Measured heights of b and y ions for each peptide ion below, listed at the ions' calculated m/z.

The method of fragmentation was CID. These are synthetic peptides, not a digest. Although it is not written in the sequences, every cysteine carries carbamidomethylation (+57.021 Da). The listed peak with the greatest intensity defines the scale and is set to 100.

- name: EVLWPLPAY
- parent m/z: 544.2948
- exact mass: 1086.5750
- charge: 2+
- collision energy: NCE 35
idx	m/z	norm. int.	label
1	182.08	65	y1
2	229.12	18	b2
3	253.12	12	y2
4	342.20	12	b3
5	350.17	27	y3
6	463.26	43	y4
7	528.28	80	b4
8	560.31	65	y5
9	625.33	9	b5
10	738.42	30	b6
11	746.39	8	y6
12	835.47	12	b7
13	859.47	6	y7
14	906.51	100	b8
15	958.54	5	y8

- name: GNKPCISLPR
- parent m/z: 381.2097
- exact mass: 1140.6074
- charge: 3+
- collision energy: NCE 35
idx	m/z	norm. int.	label
1	136.59	1	y2(2+)
2	172.07	7	b2
3	175.12	5	y1
4	193.13	1	y3(2+)
5	199.11	1	b4(2+)
6	236.65	15	y4(2+)
7	272.17	39	y2
8	279.13	10	b5(2+)
9	293.19	8	y5(2+)
10	300.17	2	b3
11	335.67	36	b6(2+)
12	373.20	4	y6(2+)
13	385.26	4	y3
14	397.22	2	b4
15	421.73	16	y7(2+)
16	435.73	8	b8(2+)
17	472.29	100	y4
18	484.26	2	b9(2+)
19	485.78	44	y8(2+)
20	542.80	6	y9(2+)
21	557.25	15	b5
22	585.37	9	y5
23	670.33	7	b6
24	745.40	1	y6
25	757.37	1	b7
26	842.46	1	y7
27	870.45	1	b8
28	970.55	1	y8

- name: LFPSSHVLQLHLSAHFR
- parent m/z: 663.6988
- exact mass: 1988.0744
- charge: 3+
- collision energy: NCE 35
idx	m/z	norm. int.	label
1	230.13	1	y3(2+)
2	261.16	4	b2
3	309.16	1	y5(2+)
4	322.19	1	y2
5	335.17	1	b6(2+)
6	358.21	1	b3
7	365.70	1	y6(2+)
8	384.71	1	b7(2+)
9	434.23	1	y7(2+)
10	441.25	1	b8(2+)
11	445.24	1	b4
12	459.25	1	y3
13	490.77	2	y8(2+)
14	505.28	1	b9(2+)
15	530.28	1	y4
16	532.28	1	b5
17	611.35	3	y10(2+)
18	617.32	4	y5
19	630.35	3	b11(2+)
20	669.34	1	b6
21	686.89	1	b12(2+)
22	729.41	3	y12(2+)
23	730.40	4	y6
24	730.41	4	b13(2+)
25	765.92	1	b14(2+)
26	768.40	1	b7
27	772.93	2	y13(2+)
28	816.44	4	y14(2+)
29	834.45	1	b15(2+)
30	864.97	100	y15(2+)
31	867.46	2	y7
32	938.50	1	y16(2+)
33	980.54	1	y8
34	1009.55	1	b9
35	1108.60	1	y9
36	1122.63	1	b10
37	1221.69	1	y10
38	1259.69	1	b11
39	1320.75	1	y11
40	1372.77	1	b12

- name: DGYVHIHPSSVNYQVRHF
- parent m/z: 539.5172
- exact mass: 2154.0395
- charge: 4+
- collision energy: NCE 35
idx	m/z	norm. int.	label
1	152.08	1	y2(2+)
2	166.09	8	y1
3	173.06	2	b2
4	229.46	2	y5(3+)
5	230.13	1	y3(2+)
6	279.66	2	y4(2+)
7	286.63	1	b5(2+)
8	303.15	5	y2
9	307.15	1	b8(3+)
10	336.12	25	b3
11	336.16	25	b9(3+)
12	343.69	4	y5(2+)
13	365.17	2	b10(3+)
14	383.86	2	y9(3+)
15	398.20	13	b11(3+)
16	411.70	11	b7(2+)
17	425.22	12	y6(2+)
18	435.19	7	b4
19	436.21	5	b12(3+)
20	459.25	17	y3
21	460.22	8	b8(2+)
22	482.24	24	y7(2+)
23	490.57	12	b13(3+)
24	490.91	12	y12(3+)
25	503.74	24	b9(2+)
26	528.61	15	y13(3+)
27	547.26	4	b10(2+)
28	558.31	34	y4
29	566.27	4	b15(3+)
30	572.25	11	b5
31	596.79	8	b11(2+)
32	618.31	6	b16(3+)
33	618.81	22	y10(2+)
34	653.81	27	b12(2+)
35	667.34	100	y11(2+)
36	680.68	8	y17(3+)
37	685.33	12	b6
38	686.37	22	y5
39	735.87	28	y12(2+)
40	792.41	24	y13(2+)
41	799.37	7	b14(2+)
42	822.39	46	b7
43	849.44	6	y6
44	860.94	4	y14(2+)
45	910.47	1	y15(2+)
46	919.44	2	b8
47	926.96	8	b16(2+)
48	963.48	4	y7
49	995.49	1	b17(2+)
50	1006.47	1	b9
51	1020.51	1	y17(2+)
52	1062.55	1	y8
53	1093.51	1	b10
54	1149.58	1	y9
55	1192.57	1	b11
56	1236.61	1	y10
57	1306.62	1	b12
58	1333.66	1	y11
59	1469.68	1	b13
60	1470.72	1	y12

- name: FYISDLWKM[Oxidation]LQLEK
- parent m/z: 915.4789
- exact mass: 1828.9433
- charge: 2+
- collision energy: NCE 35
idx	m/z	norm. int.	label
1	276.16	8	y2
2	311.14	35	b2
3	389.24	29	y3
4	424.22	13	b3
5	453.26	3	y7(2+)
6	511.26	6	b4
7	517.30	23	y4
8	546.30	4	y8(2+)
9	600.79	3	b9(2+)
10	602.84	7	y9(2+)
11	626.28	33	b5
12	630.38	38	y5
13	657.33	8	b10(2+)
14	660.36	10	y10(2+)
15	703.87	65	y11(2+)
16	721.36	26	b11(2+)
17	739.37	26	b6
18	760.41	100	y12(2+)
19	777.42	72	y6
20	841.94	59	y13(2+)
21	842.43	30	b13(2+)
22	905.51	74	y7
23	925.45	30	b7
24	1053.54	10	b8
25	1091.59	91	y8
26	1200.58	18	b9
27	1204.68	64	y9
28	1313.66	29	b10
29	1319.70	25	y10
30	1406.73	52	y11
31	1441.72	34	b11
32	1519.82	16	y12
33	1554.80	24	b12
34	1683.85	21	b13

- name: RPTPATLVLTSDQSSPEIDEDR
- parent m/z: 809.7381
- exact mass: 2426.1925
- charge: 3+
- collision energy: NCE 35
idx	m/z	norm. int.	label
1	254.16	1	b2
2	262.15	1	b5(2+)
3	290.15	3	y2
4	324.15	1	y5(2+)
5	355.21	1	b3
6	369.22	1	b7(2+)
7	419.19	12	y3
8	437.20	10	y7(2+)
9	452.26	1	b4
10	475.30	5	b9(2+)
11	480.72	3	y8(2+)
12	523.30	1	b5
13	524.23	1	y9(2+)
14	525.82	12	b10(2+)
15	534.22	38	y4
16	569.33	3	b11(2+)
17	588.26	4	y10(2+)
18	624.35	3	b6
19	626.85	17	b12(2+)
20	645.78	4	y11(2+)
21	647.30	10	y5
22	689.29	3	y12(2+)
23	690.88	42	b13(2+)
24	734.39	57	b14(2+)
25	737.43	8	b7
26	739.82	6	y13(2+)
27	776.34	4	y6
28	777.91	94	b15(2+)
29	796.36	5	y14(2+)
30	826.44	1	b16(2+)
31	836.50	14	b8
32	845.89	1	y15(2+)
33	873.39	100	y7
34	949.58	14	b9
35	952.96	1	y17(2+)
36	960.43	47	y8
37	988.48	1	y18(2+)
38	1005.01	6	b19(2+)
39	1047.46	29	y9
40	1050.63	7	b10
41	1087.53	1	y20(2+)
42	1137.66	3	b11
43	1175.52	5	y10
44	1252.69	5	b12
45	1290.54	7	y11
46	1377.58	4	y12
47	1380.75	1	b13
48	1467.78	1	b14
49	1478.62	2	y13
50	1554.81	3	b15
51	1591.71	1	y14
52	1690.78	1	y15

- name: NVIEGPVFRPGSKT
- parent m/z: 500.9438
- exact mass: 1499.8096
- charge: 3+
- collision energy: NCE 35
idx	m/z	norm. int.	label
1	214.12	12	b2
2	245.14	1	y5(2+)
3	248.16	1	y2
4	323.19	1	y6(2+)
5	327.20	6	b3
6	392.21	1	y4
7	396.72	1	y7(2+)
8	446.26	1	y8(2+)
9	456.25	3	b4
10	489.27	4	y5
11	494.78	8	y9(2+)
12	506.78	1	b9(2+)
13	513.27	1	b5
14	523.29	17	y10(2+)
15	583.82	1	b11(2+)
16	587.81	21	y11(2+)
17	627.34	1	b12(2+)
18	644.36	100	y12(2+)
19	693.89	1	y13(2+)
20	709.39	1	b7
21	792.44	1	y7
22	856.46	1	b8
23	1012.56	1	b9
24	1045.58	1	y10

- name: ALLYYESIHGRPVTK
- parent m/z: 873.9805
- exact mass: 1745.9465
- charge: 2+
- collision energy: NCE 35
idx	m/z	norm. int.	label
1	248.16	1	y2
2	298.21	9	b3
3	347.23	1	y3
4	444.28	23	y4
5	454.28	1	y8(2+)
6	461.28	5	b4
7	497.79	2	y9(2+)
8	562.31	2	y10(2+)
9	574.29	1	b10(2+)
10	600.38	13	y5
11	624.34	5	b5
12	643.85	22	y11(2+)
13	652.34	14	b11(2+)
14	657.40	85	y6
15	700.87	5	b12(2+)
16	725.38	41	y12(2+)
17	750.40	27	b13(2+)
18	753.38	11	b6
19	781.92	38	y13(2+)
20	794.46	100	y7
21	800.93	26	b14(2+)
22	838.46	7	y14(2+)
23	840.41	8	b7
24	907.55	19	y8
25	953.50	5	b8
26	994.58	53	y9
27	1090.56	52	b9
28	1123.62	39	y10
29	1147.58	13	b10
30	1286.69	39	y11
31	1303.68	67	b11
32	1400.73	1	b12
33	1449.75	16	y12
34	1499.80	9	b13
35	1562.83	3	y13
36	1600.85	1	b14

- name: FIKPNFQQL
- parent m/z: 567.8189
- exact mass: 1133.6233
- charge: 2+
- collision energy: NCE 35
idx	m/z	norm. int.	label
1	260.16	15	y2
2	261.16	28	b2
3	300.68	1	b5(2+)
4	374.21	1	b6(2+)
5	388.22	7	y3
6	389.25	19	b3
7	438.24	17	b7(2+)
8	494.28	49	y8(2+)
9	502.27	92	b8(2+)
10	535.29	4	y4
11	600.35	7	b5
12	649.33	1	y5
13	746.38	100	y6
14	747.42	52	b6
15	874.48	76	y7
16	875.48	89	b7
17	987.56	2	y8
18	1003.54	5	b8